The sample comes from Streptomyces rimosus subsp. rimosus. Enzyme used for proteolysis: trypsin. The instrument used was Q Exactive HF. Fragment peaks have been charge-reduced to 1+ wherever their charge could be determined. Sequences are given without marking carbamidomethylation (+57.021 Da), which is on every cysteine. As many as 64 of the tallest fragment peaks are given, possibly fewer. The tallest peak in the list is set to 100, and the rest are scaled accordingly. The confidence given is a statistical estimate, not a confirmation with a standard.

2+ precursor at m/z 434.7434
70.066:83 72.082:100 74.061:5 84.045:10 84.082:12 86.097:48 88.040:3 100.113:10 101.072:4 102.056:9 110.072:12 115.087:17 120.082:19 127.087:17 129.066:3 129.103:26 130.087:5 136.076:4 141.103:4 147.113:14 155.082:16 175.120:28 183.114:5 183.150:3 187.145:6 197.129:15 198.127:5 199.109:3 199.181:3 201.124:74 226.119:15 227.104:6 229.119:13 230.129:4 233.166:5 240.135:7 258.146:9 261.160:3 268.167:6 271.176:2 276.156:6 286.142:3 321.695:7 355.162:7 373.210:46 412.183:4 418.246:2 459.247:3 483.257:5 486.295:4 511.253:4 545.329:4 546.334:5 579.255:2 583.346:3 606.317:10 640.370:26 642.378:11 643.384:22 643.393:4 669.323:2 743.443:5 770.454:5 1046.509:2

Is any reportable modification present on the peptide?
No, none to report.

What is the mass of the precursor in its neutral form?
The m/z less the proton mass (1.00728), all multiplied by 2, is 867.472 Da.

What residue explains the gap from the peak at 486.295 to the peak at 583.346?
A gap of 97.051 fits proline (P), residue mass 97.053.

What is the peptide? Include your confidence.
DLGPLPEK
Conf.: 99%

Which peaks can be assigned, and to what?
| m/z | ion |
|---|---|
| 147.113 | y1 |
| 276.156 | y2 |
| 373.210 | y3 |
| 486.295 | y4 |
| 583.346 | y5 |
| 640.370 | y6 |
| 229.119 | b2 |
| 286.142 | b3 |
| 129.103 | y1-H2O |
| 130.087 | y1-NH3 |
| 88.040 | a1 |
| 201.124 | a2 |
| 258.146 | a3 |
| 127.087 | GP-CO internal |
| 155.082 | GP internal |
| 199.109 | PE-CO internal |
| 227.104 | PE internal |
| 268.167 | LGP internal |
| 70.066 | imm P |
| 84.045 | imm E-H2O |
| 84.082 | imm K-NH3 |
| 86.097 | imm L/I |
| 102.056 | imm E |

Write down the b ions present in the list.
b2 and b3.

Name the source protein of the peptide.
Cytochrome bc1 complex Rieske iron-sulfur subunit (aioB, A0ABY3Z8I0), residues 188 to 195.

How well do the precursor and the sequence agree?
From the calculated m/z, 434.7424, an error of +2.4 ppm follows.

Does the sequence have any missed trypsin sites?
None.